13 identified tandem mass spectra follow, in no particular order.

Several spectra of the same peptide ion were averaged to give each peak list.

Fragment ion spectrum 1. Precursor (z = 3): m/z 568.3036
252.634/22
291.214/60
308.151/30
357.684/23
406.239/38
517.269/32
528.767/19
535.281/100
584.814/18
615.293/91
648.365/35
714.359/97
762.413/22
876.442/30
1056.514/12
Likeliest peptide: (itraq4)-NNNQVLNNIEDK(itraq4) (confident, 99%)
What each peak is:
y1	291.214
y2	406.239
y3-H2O	517.269
y3	535.281
b4	615.293
y4	648.365
b5	714.359
y5	762.413
y6	876.442

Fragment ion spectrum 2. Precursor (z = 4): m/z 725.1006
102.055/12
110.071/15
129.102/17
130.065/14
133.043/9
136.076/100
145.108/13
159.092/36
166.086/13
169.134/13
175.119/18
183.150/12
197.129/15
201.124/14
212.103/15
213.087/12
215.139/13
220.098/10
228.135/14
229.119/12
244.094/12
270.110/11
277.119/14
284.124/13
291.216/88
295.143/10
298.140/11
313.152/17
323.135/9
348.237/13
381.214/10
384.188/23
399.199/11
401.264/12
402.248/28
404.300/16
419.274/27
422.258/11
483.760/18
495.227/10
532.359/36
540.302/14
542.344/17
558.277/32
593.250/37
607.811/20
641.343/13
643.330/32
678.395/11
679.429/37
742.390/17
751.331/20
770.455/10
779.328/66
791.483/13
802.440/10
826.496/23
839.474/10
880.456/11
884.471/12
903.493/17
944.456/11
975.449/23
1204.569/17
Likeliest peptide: (itraq4)-SC(cam)SNWPVINFTNDDNYFFLQK(itraq4) (probable, 90%)
What each peak is:
Imm-C(cam)	133.043
Imm-Y	136.076
intact tag	145.108
Imm-W	159.092
y1	291.216
y2-H2O	401.264
y2-NH3	402.248
y2	419.274
y3	532.359
b4	593.250
y4	679.429
a5	751.331
b5	779.328
y5	826.496
b7	975.449

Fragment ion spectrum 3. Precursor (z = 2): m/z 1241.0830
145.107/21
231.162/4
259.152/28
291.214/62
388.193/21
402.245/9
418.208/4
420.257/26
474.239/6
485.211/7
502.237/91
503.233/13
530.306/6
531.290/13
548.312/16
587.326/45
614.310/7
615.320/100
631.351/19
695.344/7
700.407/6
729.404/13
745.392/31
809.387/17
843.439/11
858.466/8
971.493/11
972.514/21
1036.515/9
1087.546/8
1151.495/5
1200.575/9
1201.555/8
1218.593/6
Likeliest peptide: (itraq4)-NENLLNENNMDNINM(ox)QEK(itraq4) (confident, 99%)
What each peak is:
intact tag	145.107
b1	259.152
y1	291.214
b2	388.193
y2-H2O	402.245
y2	420.257
a3	474.239
b3-NH3	485.211
b3	502.237
internal-INM(ox)Q	503.233
y3-H2O	530.306
y3-NH3	531.290
y3	548.312
a4	587.326
b4	615.320
y4-CH4SO	631.351
y4	695.344
y5-CH4SO	745.392
y5	809.387
y6-CH4SO	858.466
b7	971.493
y7-CH4SO	972.514
y7	1036.515
y8-CH4SO	1087.546
y9-CH4SO	1218.593

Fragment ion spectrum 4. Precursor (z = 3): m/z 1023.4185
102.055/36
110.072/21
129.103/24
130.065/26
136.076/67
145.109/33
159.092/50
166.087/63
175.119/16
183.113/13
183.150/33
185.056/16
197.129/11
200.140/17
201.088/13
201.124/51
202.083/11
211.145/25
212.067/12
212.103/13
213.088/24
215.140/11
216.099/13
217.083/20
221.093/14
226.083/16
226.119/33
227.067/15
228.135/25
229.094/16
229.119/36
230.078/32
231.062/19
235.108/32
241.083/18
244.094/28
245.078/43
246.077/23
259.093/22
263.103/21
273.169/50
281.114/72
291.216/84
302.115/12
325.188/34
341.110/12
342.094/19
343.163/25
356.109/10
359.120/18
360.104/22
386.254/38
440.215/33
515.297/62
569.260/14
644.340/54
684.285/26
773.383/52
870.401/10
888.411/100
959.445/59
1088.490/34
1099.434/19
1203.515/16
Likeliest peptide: (itraq4)-QIEEEDAEDDEEPLNDEDNWDIDF (probable, 90%)
What each peak is:
Imm-E	102.055
intact tag	145.109
Imm-W	159.092
y1	166.087
y2-H2O	263.103
b1	273.169
y2	281.114
internal-PLN	325.188
internal-NDE-H2O	341.110
internal-EDD-H2O	342.094
internal-LND	343.163
internal-NDE	359.120
internal-EDD	360.104
b2	386.254
internal-PLND	440.215
b3	515.297
internal-PLNDE	569.260
b4	644.340
internal-PLNDED	684.285
b5	773.383
b6-H2O	870.401
b6	888.411
b7	959.445
b8	1088.490
b9	1203.515

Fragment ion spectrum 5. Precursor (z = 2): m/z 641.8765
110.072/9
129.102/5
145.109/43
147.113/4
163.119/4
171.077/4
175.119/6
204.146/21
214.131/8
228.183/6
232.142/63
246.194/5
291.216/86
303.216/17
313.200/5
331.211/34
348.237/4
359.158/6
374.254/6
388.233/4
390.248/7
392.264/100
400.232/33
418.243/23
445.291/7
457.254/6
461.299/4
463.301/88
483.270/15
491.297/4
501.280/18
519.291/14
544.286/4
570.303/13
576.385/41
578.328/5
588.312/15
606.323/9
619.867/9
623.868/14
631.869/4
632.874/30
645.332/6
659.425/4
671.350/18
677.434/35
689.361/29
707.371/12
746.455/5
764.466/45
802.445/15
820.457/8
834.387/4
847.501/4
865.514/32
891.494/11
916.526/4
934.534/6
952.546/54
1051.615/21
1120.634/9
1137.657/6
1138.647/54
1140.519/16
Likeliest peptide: (itraq4)-SVSTSTLATK(itraq4) (confident, 99%)
What each peak is:
intact tag	145.109
a1	204.146
b1	232.142
y1	291.216
a2	303.216
b2-H2O	313.200
b2	331.211
y2-H2O	374.254
a3	390.248
y2	392.264
b3-H2O	400.232
b3	418.243
y3-H2O	445.291
y3	463.301
a4	491.297
b4-H2O	501.280
b4	519.291
y4	576.385
a5	578.328
b5-H2O	588.312
b5	606.323
p-H2O^2	632.874
y5-H2O	659.425
y5	677.434
b6-H2O	689.361
b6	707.371
y6-H2O	746.455
y6	764.466
b7-H2O	802.445
b7	820.457
y7-H2O	847.501
y7	865.514
b8	891.494
y8-H2O	934.534
y8	952.546
y9	1051.615

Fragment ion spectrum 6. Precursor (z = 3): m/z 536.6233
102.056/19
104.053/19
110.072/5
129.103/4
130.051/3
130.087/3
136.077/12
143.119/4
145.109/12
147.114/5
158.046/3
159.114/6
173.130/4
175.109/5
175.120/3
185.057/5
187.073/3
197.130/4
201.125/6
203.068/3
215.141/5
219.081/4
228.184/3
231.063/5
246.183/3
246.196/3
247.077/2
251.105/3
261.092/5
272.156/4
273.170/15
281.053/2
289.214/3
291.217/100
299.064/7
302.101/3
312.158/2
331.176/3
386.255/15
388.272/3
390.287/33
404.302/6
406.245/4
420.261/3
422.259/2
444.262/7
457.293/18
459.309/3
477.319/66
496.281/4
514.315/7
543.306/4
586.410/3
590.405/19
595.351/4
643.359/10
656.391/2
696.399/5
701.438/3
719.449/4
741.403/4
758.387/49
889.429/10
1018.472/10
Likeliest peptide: (itraq4)-QLAGEDMEISVK(itraq4) (confident, 99%)
What each peak is:
Imm-E	102.056
Imm-M	104.053
intact tag	145.109
internal-IS-CO	173.130
internal-GE	187.073
internal-IS	201.125
internal-DM-CO	219.081
internal-DM	247.077
internal-ME	261.092
b1	273.170
y1	291.217
internal-GED	302.101
b2	386.255
y2	390.287
b3	457.293
y3-H2O	459.309
y3	477.319
b4	514.315
y4	590.405
b5	643.359
y5-H2O	701.438
y5	719.449
b6	758.387
b7	889.429
b8	1018.472

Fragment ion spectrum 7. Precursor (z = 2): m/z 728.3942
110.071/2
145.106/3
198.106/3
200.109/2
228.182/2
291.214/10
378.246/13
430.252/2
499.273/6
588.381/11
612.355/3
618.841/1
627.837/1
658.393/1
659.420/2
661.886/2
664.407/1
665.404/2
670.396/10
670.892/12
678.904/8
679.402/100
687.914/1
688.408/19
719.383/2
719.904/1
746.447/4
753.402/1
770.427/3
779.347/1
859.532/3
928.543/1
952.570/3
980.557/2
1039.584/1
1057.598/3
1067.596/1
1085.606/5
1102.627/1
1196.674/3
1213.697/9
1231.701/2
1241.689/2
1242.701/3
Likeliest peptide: (itraq4)-RES(ph)LSAPISK(itraq4) (confident, 99%)
What each peak is:
intact tag	145.106
y1	291.214
y2	378.246
b2	430.252
b3-H3PO4	499.273
y4	588.381
b4-H3PO4	612.355
y5	659.420
p-H3PO4^2	679.402
p-H2O^2	719.383
y6	746.447
b6-H3PO4	770.427
b5-H2O	779.347
y7	859.532
y8-H3PO4	928.543
b8-H3PO4	980.557
y9-H3PO4	1057.598
b9-H3PO4	1067.596

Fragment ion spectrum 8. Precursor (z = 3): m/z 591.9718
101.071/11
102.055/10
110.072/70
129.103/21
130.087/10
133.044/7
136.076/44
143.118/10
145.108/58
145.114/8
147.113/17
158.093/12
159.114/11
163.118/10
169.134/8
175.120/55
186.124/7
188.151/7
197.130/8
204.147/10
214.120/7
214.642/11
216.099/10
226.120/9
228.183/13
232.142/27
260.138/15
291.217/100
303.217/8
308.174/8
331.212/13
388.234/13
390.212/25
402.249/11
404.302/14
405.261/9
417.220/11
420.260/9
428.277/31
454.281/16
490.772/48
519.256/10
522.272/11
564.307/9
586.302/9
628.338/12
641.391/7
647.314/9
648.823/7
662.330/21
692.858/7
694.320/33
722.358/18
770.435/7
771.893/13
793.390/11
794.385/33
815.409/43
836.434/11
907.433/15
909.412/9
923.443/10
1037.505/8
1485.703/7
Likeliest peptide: (itraq4)-SVFDK(itraq4)DFQESQR (confident, 99%)
What each peak is:
Imm-Q	101.071
Imm-E	102.055
intact tag	145.108
y1-NH3	158.093
y1	175.120
a1	204.147
b1	232.142
a2	303.217
b2	331.212
y3	390.212
b6^2	490.772
y4	519.256
b7^2	564.307
p-NH3^3	586.302
b8^2	628.338
y5	647.314
y9^2	648.823
b9^2	692.858
y10^2	722.358
y11^2	771.893
y6	794.385
y7	909.412

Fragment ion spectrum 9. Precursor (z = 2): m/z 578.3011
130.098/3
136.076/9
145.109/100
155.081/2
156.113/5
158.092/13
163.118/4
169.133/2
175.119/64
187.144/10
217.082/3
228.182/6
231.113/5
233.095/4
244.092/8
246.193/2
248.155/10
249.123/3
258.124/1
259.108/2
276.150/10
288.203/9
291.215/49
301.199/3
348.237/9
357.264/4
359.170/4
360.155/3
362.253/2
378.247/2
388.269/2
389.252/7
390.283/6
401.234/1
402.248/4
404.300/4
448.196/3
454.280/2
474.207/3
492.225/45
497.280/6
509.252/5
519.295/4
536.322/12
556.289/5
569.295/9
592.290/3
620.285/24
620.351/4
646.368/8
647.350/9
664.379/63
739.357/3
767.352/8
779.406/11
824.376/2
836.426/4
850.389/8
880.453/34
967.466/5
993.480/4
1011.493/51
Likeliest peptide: (itraq4)-MTDQFTIR (confident, 99%)
What each peak is:
intact tag	145.109
y1-NH3	158.092
y1	175.119
internal-TD	217.082
internal-FT-H2O	231.113
internal-DQ	244.092
a1	248.155
internal-FT	249.123
b1	276.150
y2	288.203
y3	389.252
b3	492.225
y4-NH3	519.295
y4	536.322
p-H2O^2	569.295
a4	592.290
b4	620.285
y5-H2O	646.368
y5-NH3	647.350
y5	664.379
a5	739.357
b5	767.352
y6	779.406
b6-H2O	850.389
y7	880.453

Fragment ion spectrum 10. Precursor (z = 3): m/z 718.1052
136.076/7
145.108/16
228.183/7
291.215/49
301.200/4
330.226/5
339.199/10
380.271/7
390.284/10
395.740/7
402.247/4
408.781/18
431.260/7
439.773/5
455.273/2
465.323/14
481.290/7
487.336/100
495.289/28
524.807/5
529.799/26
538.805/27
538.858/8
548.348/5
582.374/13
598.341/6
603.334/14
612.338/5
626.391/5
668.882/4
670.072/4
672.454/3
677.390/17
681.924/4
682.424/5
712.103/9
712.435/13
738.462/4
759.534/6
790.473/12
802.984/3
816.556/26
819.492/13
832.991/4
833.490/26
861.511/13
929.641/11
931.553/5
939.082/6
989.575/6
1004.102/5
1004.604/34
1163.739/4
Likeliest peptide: (itraq4)-MK(itraq4)EIAQSFLGK(itraq4)PVK(itraq4) (confident, 99%)
What each peak is:
intact tag	145.108
y1	291.215
internal-GK(itraq4)	330.226
b3^2	339.199
y4^2	380.271
y2	390.284
b4^2	395.740
internal-K(itraq4)E	402.247
y5^2	408.781
b5^2	431.260
y6^2	465.323
y3	487.336
b6^2	495.289
b7-H2O^2	529.799
b7^2	538.805
y7^2	538.858
b2	548.348
y8^2	582.374
b8-H2O^2	603.334
b8^2	612.338
y13^3	626.391
b9^2	668.882
b3	677.390
y10^2	681.924
y10^2+i	682.424
p-H2O^3	712.103
p-NH3^3	712.435
y11^2	738.462
y4	759.534
b4	790.473
y12^2	802.984
y5	816.556
b11^2	833.490
b5	861.511
y6	929.641
b13^2	931.553
y13^2	939.082
b6	989.575
y8	1163.739

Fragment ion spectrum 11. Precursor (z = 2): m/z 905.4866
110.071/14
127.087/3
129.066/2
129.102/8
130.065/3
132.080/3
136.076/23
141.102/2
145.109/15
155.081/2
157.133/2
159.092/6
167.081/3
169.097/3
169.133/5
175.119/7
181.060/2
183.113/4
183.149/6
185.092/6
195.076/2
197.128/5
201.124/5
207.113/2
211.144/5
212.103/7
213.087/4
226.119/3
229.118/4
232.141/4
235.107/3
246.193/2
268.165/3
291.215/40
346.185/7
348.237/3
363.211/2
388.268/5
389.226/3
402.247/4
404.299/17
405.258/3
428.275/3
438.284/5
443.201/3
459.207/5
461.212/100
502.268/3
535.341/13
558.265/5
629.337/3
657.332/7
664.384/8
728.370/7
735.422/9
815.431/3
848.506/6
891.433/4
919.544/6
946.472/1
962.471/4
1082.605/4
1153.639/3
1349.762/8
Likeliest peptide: (itraq4)-SNDPVAYALAEMLK(itraq4) (confident, 99%)
What each peak is:
Imm-Y	136.076
intact tag	145.109
internal-PV-CO	169.133
internal-DP-CO	185.092
internal-PV	197.128
internal-AY-CO	207.113
internal-DP	213.087
b1	232.141
internal-AY	235.107
internal-PVA	268.165
y1	291.215
b2	346.185
y2	404.299
b3-H2O	443.201
b3	461.212
internal-PVAYA	502.268
y3	535.341
b4	558.265
a5	629.337
b5	657.332
y4	664.384
b6	728.370
y5	735.422
y6	848.506
b7	891.433
y7	919.544
b8	962.471
y8	1082.605
y9	1153.639
y11	1349.762

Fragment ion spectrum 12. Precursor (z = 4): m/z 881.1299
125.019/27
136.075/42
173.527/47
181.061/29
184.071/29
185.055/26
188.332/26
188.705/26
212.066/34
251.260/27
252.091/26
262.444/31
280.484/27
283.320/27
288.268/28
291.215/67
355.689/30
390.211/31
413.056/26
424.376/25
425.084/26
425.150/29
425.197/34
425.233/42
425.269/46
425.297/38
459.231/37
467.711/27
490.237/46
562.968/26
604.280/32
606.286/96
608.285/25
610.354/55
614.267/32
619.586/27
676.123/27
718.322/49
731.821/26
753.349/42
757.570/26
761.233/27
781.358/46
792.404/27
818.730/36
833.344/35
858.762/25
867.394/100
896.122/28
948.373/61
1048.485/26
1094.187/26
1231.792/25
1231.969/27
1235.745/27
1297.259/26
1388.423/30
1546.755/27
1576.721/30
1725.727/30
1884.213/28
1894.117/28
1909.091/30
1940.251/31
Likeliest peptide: (itraq4)-SASSEFNYNM(ox)NDGLNNLNNNSIDDNNSNNR (probable, 90%)
What each peak is:
Imm-Y	136.075
b3	390.211
internal-YNM(ox)	425.150
b4-H2O	459.231
y4	490.237
y5	604.280
b5	606.286
y6	718.322
b6	753.349
y7	833.344
b7	867.394
y8	948.373

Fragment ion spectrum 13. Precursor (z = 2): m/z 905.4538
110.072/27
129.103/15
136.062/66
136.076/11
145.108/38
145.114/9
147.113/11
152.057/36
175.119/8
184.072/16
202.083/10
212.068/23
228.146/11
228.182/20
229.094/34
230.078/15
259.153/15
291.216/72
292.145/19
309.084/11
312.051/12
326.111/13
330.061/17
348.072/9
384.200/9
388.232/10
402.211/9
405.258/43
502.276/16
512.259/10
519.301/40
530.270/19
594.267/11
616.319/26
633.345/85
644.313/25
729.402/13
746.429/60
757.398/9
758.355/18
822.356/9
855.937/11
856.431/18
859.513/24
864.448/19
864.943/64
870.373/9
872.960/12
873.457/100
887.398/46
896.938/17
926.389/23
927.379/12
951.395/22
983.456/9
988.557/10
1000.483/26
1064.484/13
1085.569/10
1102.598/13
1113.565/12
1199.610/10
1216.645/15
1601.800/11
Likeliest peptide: (itraq4)-M(ox)SSQNNEIINNNK(itraq4) (confident, 99%)
What each peak is:
intact tag	145.108
y1	291.216
b1	292.145
y2-NH3	388.232
b3-CH4SO	402.211
y2	405.258
y3-NH3	502.276
y3	519.301
b4-CH4SO	530.270
b4	594.267
y4-NH3	616.319
y4	633.345
b5-CH4SO	644.313
y5-NH3	729.402
y5	746.429
b6-CH4SO	758.355
b6	822.356
y6	859.513
p-CH4SO^2	873.457
b7-CH4SO	887.398
p-NH3^2	896.938
b7	951.395
y7	988.557
b8-CH4SO	1000.483
b8	1064.484
y8-NH3	1085.569
y8	1102.598
b9-CH4SO	1113.565
y9-NH3	1199.610
y9	1216.645

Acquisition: This one is from Plasmodium falciparum. The technique used to fragment the peptides was HCD.